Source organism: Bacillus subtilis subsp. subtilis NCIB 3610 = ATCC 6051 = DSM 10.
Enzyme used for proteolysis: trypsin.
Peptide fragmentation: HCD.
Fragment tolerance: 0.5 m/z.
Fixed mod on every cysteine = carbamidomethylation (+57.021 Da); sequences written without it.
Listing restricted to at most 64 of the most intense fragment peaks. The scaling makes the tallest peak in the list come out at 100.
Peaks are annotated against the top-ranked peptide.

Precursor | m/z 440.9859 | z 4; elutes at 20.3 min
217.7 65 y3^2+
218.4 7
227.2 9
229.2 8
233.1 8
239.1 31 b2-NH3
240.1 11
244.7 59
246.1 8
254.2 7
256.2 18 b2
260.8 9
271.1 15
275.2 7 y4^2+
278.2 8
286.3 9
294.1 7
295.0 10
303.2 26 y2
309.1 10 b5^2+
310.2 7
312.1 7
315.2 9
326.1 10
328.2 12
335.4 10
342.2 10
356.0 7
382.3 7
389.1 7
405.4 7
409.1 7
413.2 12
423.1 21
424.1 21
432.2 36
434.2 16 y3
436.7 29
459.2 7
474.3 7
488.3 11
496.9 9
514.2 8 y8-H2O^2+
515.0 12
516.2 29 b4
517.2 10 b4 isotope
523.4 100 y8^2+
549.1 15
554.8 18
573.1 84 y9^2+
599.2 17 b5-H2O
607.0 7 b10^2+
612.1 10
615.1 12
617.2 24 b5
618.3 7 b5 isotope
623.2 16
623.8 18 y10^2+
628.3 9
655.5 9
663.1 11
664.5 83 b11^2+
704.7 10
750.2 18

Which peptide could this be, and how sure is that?
VRPYTVNRPEDMKR [99%]

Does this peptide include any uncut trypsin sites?
1 altogether: after K13.

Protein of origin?
Uncharacterized protein YqiK (yqiK, P54527), residues 206 to 219.

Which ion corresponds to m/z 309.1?
The annotation at m/z 309.1 is b5^2+, which stands for the first 5 residues (VRPYT), charge 2+.

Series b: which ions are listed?
b2, b4, b5, b10 and b11.